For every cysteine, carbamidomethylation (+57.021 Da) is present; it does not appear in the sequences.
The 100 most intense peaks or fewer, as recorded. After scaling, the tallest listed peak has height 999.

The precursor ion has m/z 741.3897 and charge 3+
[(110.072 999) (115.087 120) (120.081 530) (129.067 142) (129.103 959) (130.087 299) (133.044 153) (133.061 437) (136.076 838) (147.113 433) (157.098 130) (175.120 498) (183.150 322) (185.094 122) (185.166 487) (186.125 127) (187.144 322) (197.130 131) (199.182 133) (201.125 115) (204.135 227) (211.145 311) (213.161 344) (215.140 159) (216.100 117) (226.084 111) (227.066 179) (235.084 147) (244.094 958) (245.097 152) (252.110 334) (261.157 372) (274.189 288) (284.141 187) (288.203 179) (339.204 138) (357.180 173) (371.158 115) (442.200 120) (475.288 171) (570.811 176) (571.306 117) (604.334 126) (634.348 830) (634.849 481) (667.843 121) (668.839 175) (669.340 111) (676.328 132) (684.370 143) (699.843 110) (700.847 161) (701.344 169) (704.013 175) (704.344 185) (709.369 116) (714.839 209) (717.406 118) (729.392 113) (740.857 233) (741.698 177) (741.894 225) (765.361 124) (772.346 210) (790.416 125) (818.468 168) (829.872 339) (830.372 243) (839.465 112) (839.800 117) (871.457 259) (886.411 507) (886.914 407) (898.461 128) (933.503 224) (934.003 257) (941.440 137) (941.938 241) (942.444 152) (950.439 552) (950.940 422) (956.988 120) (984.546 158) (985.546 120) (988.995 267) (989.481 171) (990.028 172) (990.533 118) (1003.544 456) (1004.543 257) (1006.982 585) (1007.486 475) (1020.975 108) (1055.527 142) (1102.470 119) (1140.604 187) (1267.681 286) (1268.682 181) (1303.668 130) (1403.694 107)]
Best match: DQLASKYLYHGQTLETLGGK
Confidence in the match: high, 99%
Mods: none; Elemental formula: C99H156N26O32; Precursor error: +4.2 ppm; Intensity explained: 34%; Bond coverage: 13 of 19; From protein: Transforming growth factor-beta-induced protein ig-h3 (TGFBI, Q15582); Residues: 442-461; Organism: Homo sapiens; Precursor neutral mass: 2221.147 Da; Residues whose order the peaks leave open: D1-Q2, A4-K6, Y7-L8, G11-Q12, T16-L17
Matched peaks:
- imm(H), 110.072
- y1-18, 129.103
- y1-17, 130.087
- imm(Y), 136.076
- y1, 147.113
- y2-18, 186.125
- y2, 204.135
- a2, 216.100
- b2-18, 226.084
- b2-17, 227.066
- b2, 244.094
- b2 iso1, 245.097
- y3, 261.157
- b3, 357.180
- y5, 475.288
- y11^2, 570.811
- y6, 604.334
- y7, 717.406
- y14^2, 790.416
- y8, 818.468
- y17^2, 933.503
- y17^2 iso1, 934.003
- y18^2, 990.028
- y18^2 iso1, 990.533
- y10, 1003.544
- y10 iso1, 1004.543
- y11, 1140.604
- y12, 1303.668

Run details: Material from Homo sapiens was analysed. Proteins were proteolysed with trypsin. Mass spectrometer used: Q Exactive HF.